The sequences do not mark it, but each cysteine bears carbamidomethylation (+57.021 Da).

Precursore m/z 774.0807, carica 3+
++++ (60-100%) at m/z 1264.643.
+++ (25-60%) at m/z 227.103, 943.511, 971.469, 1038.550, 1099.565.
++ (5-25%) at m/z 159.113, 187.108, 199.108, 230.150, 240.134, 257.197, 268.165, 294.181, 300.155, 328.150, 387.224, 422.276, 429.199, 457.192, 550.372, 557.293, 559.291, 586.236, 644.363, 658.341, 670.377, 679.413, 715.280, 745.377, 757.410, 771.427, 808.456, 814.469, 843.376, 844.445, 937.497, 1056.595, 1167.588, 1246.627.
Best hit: VSVTKEGLELPETEEEKKKF, 0.99
Modified residues: none
Elemental formula: C103H170N24O36
Mass error: -0.3 ppm
Explained intensity: 72%
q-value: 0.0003
Protein: Heat shock protein 90 (hsp-90, Q18688)
Protein's organism: Caenorhabditis elegans
Order taken from the database: V1-S2, V3-T4, K5-E6, G7-L8, K19-F20
Fragment ions: 294.181 (y2); 422.276 (y3); 550.372 (y4); 679.413 (y5); 808.456 (y6); 937.497 (y7); 1038.550 (y8); 1167.588 (y9); 1264.643 (y10); 187.108 (b2); 387.224 (b4); 644.363 (b6); 814.469 (b8); 943.511 (b9); 1056.595 (b10); 1246.627 (y10-18); 745.377 (y12-17(2+)); 268.165 (b3-18); 159.113 (a2); 199.108 (int PE-28); 227.103 (int PE); 230.150 (int TK); 257.197 (int KK); 300.155 (int EGL); 328.150 (int PET); 429.199 (int EGLE); 457.192 (int PETE); 586.236 (int PETEE); 715.280 (int PETEEE)

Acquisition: Organism of origin: Caenorhabditis elegans. The sample: strain: syp-4::ha(ie29); gfp::cosa-1(meIs8); genotype: HA-tagged SYP-4, GFP-tagged COSA-1; material: meiotic nuclei from germline; time: young adult (48 hours after L1); medium: peptone-enriched nematode growth medium with E. coli OP50; treatment: bait: anti-HA antibody (SYP-4::HA); extract: anti-HA immunoprecipitation, in-gel digestion. The proteins were cleaved with chymotrypsin.